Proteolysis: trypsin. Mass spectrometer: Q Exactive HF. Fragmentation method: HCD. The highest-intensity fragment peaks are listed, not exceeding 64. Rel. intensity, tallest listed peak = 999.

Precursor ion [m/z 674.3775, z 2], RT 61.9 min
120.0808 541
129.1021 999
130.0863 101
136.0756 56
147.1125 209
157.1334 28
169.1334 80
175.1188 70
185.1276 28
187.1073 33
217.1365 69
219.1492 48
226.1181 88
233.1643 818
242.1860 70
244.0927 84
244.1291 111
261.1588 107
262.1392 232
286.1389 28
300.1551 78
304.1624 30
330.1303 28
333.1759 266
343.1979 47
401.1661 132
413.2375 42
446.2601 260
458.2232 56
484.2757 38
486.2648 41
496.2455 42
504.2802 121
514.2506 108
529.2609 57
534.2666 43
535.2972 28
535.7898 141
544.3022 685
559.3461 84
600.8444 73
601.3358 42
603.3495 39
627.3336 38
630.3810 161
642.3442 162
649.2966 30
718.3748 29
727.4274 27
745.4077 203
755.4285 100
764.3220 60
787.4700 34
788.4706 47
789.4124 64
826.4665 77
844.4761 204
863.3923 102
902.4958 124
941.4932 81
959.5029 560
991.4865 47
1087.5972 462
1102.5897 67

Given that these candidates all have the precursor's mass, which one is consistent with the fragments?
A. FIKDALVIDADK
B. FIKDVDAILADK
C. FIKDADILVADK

Option B. Matching the b and y ions to the spectrum gives 12 for A, 18 for B and 11 for C.

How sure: very strong, 99%
Marked peaks: 120.0808 -> F immonium, 129.1021 -> y1-H2O, 130.0863 -> y1-NH3, 147.1125 -> y1, 157.1334 -> int(AI-CO), 185.1276 -> int(AI), 233.1643 -> a2, 242.1860 -> int(IK), 244.1291 -> y2-H2O, 261.1588 -> b2, 262.1392 -> y2, 286.1389 -> int(VDA), 300.1551 -> int(DAI), 330.1303 -> int(DVD), 333.1759 -> y3, 343.1979 -> int(KDV), 401.1661 -> int(DVDA), 413.2375 -> int(DAIL), 446.2601 -> y4, 458.2232 -> int(KDVD), 504.2802 -> b4, 535.2972 -> b10-NH3++, 535.7898 -> y10-NH3++, 544.3022 -> y10++, 559.3461 -> y5, 600.8444 -> y11++, 603.3495 -> b5, 630.3810 -> y6, 718.3748 -> b6, 745.4077 -> y7, 789.4124 -> b7, 826.4665 -> y8-H2O, 844.4761 -> y8, 902.4958 -> b8, 941.4932 -> y9-H2O, 959.5029 -> y9, 1087.5972 -> y10